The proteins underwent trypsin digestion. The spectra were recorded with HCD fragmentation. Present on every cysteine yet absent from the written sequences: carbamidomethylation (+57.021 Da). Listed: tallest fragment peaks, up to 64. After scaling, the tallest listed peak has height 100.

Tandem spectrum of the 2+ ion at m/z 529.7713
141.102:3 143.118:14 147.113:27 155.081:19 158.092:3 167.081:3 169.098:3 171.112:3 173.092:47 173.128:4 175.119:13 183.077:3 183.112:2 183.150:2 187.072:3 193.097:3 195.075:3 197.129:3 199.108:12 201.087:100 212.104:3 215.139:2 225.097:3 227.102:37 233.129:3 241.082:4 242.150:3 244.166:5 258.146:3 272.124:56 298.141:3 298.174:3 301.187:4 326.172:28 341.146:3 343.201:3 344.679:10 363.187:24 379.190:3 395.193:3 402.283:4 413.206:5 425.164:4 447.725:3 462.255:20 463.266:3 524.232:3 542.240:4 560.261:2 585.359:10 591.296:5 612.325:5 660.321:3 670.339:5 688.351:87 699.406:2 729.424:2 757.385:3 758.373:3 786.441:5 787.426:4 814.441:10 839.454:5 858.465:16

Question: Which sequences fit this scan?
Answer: AEAVPEVSEK
Reliability: 0.99

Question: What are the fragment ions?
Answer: 143.12 internal AV-CO, 147.11 y1, 171.11 internal AV, 173.09 a2, 183.08 b2-H2O, 197.13 internal VP, 199.11 internal PE-CO, 201.09 b2, 227.10 internal PE, 258.15 y2-H2O, 272.12 b3, 326.17 internal VPE, 344.68 y6^2, 363.19 y3, 413.21 internal PEVS, 462.26 y4, 591.30 y5, 670.34 y6-H2O, 688.35 y6, 787.43 y7

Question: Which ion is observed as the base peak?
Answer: m/z 201.087 represents b2, namely the first 2 residues (AE), charge 1+.